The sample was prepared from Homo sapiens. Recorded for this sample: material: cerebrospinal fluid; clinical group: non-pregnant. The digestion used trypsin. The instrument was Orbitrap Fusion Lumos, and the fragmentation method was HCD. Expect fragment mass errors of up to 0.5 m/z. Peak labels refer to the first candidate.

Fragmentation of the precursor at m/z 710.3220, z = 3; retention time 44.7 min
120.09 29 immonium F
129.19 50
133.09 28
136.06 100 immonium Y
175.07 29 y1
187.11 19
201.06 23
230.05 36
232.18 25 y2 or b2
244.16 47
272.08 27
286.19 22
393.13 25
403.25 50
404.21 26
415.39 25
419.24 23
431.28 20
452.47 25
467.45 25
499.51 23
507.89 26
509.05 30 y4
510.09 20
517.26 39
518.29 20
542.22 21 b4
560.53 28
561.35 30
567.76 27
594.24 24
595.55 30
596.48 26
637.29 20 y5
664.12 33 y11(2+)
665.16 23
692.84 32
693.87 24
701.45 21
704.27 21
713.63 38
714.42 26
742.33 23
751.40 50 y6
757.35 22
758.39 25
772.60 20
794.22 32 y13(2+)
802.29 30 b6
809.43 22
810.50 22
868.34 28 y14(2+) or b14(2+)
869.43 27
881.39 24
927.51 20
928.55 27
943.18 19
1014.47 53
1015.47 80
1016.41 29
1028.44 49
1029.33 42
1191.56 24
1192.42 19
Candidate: KCYFPYLENGYNQNYGR
Posterior probability: 0.99
Lower-ranked matches: none
PTMs: none | Chemical formula: C97H133N25O28S | Theoretical neutral mass: 2127.9473 Da | Mass error: -1.4 ppm | Intensity explained: 22% | Bond coverage: 6 of 16